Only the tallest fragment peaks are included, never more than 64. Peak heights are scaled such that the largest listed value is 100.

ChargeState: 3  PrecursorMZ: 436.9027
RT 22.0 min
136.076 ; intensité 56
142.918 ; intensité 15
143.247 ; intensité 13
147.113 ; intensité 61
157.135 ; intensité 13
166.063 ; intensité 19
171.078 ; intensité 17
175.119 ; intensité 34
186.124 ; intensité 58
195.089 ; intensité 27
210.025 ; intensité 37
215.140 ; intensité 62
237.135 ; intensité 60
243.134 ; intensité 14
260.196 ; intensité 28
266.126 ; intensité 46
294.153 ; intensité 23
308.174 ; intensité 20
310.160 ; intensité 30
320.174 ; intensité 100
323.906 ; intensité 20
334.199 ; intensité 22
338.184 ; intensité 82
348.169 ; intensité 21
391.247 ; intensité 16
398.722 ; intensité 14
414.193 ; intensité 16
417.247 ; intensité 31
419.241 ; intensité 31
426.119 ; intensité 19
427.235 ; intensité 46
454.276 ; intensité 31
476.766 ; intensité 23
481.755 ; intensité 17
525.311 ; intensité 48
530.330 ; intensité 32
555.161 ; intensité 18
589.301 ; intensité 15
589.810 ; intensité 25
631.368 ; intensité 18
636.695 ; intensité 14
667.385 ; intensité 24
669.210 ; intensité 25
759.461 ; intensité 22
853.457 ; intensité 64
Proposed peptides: {"LENVGEHIIER": "99%"}
Molecular formula: C56H93N17O19 | Error: +2.2 ppm | Matched intensity: 27% | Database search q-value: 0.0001 | Observed mass: 1307.686 Da | Order not fixed by the main ion series: L1-E2, I9-E10
Explained peaks: 175.119 is y1, 215.140 is a2, 243.134 is b2, 334.199 is y5++, 398.722 is y6++, 417.247 is y3, 427.235 is y7++, 476.766 is y8++, 530.330 is y4, 589.301 is y10-H2O++, 667.385 is y5, 853.457 is y7

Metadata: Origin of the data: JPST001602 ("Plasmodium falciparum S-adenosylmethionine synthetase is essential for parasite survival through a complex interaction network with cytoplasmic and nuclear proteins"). The study characterises S-adenosylmethionine synthetase (PfSAMS) of Plasmodium falciparum with a conditional knockdown and proximity-dependent biotin identification (BioID). Parasite lines expressing PfSAMS fused to GFP-BirA were biotin-labelled, and biotinylated proteins from schizonts or gametocytes were enriched on streptavidin and compared with controls to define the PfSAMS interaction network. Sample details: organism: Plasmodium falciparum; strain: NF54; extract: streptavidin pull-down of biotinylated proteins; method: nanoLC-MS/MS Orbitrap Exploris 480 DDA positive mode. Proteins were digested with trypsin. Acquired with HCD fragmentation.